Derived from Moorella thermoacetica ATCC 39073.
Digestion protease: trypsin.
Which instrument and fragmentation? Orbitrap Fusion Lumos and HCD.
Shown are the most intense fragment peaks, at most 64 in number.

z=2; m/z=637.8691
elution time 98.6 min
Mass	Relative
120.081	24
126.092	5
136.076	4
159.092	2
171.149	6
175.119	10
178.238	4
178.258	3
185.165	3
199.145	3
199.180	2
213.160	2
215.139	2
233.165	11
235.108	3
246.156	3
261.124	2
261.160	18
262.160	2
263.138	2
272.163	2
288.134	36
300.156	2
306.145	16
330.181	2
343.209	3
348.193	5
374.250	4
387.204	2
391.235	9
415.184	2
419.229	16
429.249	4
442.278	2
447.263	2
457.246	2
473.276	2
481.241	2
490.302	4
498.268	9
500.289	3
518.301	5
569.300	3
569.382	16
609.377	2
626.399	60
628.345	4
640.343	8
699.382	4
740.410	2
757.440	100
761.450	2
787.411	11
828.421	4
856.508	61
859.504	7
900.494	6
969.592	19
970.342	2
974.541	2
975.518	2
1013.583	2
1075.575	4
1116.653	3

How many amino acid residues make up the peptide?
Its length is 12 residues.

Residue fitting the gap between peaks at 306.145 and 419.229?
The gap equals 113.084 and corresponds to leucine or isoleucine (L/I), which has a residue mass of 113.084.

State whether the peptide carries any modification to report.
No, none.

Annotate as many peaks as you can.
175.119 (y(1)), 246.156 (y(2)), 569.382 (y(5)), 626.399 (y(6)), 757.440 (y(7)), 856.508 (y(8)), 969.592 (y(9)), 1116.653 (y(10)), 306.145 (b(3)), 419.229 (b(4)), 518.301 (b(5)), 609.377 (y(6)-NH3), 740.410 (y(7)-NH3), 288.134 (b(3)-H2O), 500.289 (b(5)-H2O), 391.235 (a(4)), 490.302 (a(5)), 185.165 (internal-LV-CO), 213.160 (internal-LV), 233.165 (internal-FL-CO), 235.108 (internal-SF), 261.160 (internal-FL), 330.181 (internal-SFL-H2O), 348.193 (internal-SFL), 447.263 (internal-SFLV), 120.081 (imm(F))

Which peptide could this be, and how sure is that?
ASFLVMGPLLAR
Certainty: firm, 99%